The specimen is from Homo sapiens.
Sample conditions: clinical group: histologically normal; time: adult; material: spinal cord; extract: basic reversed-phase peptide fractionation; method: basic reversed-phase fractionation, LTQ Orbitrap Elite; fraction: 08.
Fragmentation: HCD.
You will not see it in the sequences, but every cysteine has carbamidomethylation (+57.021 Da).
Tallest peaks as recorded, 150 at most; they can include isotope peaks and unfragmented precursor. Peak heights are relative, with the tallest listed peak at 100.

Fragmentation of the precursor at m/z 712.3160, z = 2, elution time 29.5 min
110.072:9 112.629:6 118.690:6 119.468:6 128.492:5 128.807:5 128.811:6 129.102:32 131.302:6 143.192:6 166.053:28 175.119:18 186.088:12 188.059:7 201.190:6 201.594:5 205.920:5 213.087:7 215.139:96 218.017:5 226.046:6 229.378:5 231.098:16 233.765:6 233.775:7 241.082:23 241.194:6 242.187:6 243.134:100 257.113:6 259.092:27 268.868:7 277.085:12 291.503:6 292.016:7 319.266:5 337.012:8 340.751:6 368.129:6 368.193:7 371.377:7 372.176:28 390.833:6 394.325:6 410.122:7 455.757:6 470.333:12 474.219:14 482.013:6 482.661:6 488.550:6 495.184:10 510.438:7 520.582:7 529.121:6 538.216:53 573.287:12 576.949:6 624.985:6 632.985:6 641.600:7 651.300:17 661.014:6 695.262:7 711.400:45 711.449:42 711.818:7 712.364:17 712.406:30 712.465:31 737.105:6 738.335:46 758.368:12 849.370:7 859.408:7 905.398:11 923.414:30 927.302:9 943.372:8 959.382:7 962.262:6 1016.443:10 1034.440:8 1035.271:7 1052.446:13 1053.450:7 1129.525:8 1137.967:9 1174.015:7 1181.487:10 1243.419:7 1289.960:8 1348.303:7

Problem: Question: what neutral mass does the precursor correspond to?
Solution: M = (m/z − 1.00728) × 2 = 1422.617 Da.

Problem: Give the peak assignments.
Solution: 166.05 y1, 186.09 internal GQ, 215.14 a2, 231.10 y2-CH4SO, 241.08 internal EE-H2O, 242.19 internal LK, 243.13 b2, 259.09 internal EE, 277.09 y2-H2O, 372.18 b3, 410.12 y3, 474.22 y4-CH4SO, 538.22 y4, 651.30 y5, 738.34 y6, 849.37 y7-NH3, 859.41 y8-CH4SO, 905.40 y8-H2O, 923.41 y8, 1034.44 y9-H2O, 1052.45 y9, 1053.45 y9 isotope, 1129.53 b10, 1181.49 y10

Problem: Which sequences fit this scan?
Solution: LEEEGQSLKDEM[Oxidation]
ID confidence: 99%

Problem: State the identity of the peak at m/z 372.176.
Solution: Assignment for m/z 372.176: b3, i.e. the first 3 residues (LEE), charge 1+.

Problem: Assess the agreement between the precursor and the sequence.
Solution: The expected m/z is 712.3165, making the error -0.7 ppm.

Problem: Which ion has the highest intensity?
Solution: The ion at m/z 243.134 is b2, corresponding to the first 2 residues (LE), charge 1+.

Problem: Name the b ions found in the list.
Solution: b2, b3 and b10.